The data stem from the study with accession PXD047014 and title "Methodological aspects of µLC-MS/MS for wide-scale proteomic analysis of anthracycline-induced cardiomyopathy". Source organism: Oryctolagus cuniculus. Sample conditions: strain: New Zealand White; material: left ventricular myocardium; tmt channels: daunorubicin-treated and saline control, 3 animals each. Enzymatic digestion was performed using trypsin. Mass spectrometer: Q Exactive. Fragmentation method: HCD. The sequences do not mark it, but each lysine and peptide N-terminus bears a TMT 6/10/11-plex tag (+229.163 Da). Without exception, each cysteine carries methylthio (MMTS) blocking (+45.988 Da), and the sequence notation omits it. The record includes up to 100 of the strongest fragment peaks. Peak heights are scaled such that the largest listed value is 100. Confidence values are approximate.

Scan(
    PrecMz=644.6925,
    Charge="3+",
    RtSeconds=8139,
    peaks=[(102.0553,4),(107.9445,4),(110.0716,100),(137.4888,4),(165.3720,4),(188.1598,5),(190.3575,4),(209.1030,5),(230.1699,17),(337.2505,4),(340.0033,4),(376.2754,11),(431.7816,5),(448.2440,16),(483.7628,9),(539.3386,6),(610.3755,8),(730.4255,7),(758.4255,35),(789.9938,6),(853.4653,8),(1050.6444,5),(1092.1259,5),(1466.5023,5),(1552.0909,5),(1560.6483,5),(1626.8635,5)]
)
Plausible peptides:
1. TNAEIHAINEAYK (very high, 99%)
Chemical formula: C80[13C]8H140N20[15N]2O26 | Theoretical neutral mass: 1931.0518 Da | Mass error: +2.0 ppm | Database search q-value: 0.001 | From protein: Annexin (ANXA6, G1SNS9) | Protein positions: 496-508 | Stretches of unproven order: T1-I5, N9-E10
Matched peaks: Imm-E at 102.0553 | Imm-H at 110.0716 | int. HA at 209.1030 | intact tag at 230.1699 | y1 at 376.2754 | b6^2+ at 448.2440 | b7^2+ at 483.7628 | y2 at 539.3386 | y3 at 610.3755 | a5 at 730.4255 | b5 at 758.4255 | y5 at 853.4653